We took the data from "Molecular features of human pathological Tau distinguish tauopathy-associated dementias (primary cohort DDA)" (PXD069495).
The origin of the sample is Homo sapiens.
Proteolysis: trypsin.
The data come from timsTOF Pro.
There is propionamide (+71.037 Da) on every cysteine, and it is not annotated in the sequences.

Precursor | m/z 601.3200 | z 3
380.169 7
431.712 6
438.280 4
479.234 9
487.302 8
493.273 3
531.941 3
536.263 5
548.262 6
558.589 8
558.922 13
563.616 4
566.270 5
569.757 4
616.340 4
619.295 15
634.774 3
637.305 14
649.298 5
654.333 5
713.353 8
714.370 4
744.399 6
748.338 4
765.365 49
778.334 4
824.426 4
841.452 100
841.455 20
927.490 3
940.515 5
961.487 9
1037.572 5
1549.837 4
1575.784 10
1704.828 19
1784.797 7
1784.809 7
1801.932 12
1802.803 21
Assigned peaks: [(380.169, "b3"), (431.712, "b8++"), (479.234, "b4"), (487.302, "y4"), (548.262, "b5-H2O"), (566.270, "b5"), (616.340, "y5"), (619.295, "b6-H2O"), (637.305, "b6"), (744.399, "y6"), (748.338, "b7-NH3"), (765.365, "b7"), (824.426, "y7-NH3"), (841.452, "y7"), (940.515, "y8"), (961.487, "b9"), (1037.572, "y9"), (1801.932, "prec")]
Candidates, best first:
  HNQVSAQPVPQEPSRK (0.99)
Theoretical neutral mass: 1800.9231 Da
Error: +8.4 ppm
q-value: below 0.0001
Protein: Catenin delta-2 (CTNND2, Q9UQB3)
Protein's organism: Homo sapiens
Observed mass: 1800.938 Da
Order taken from the database: H1-Q3, P13-K16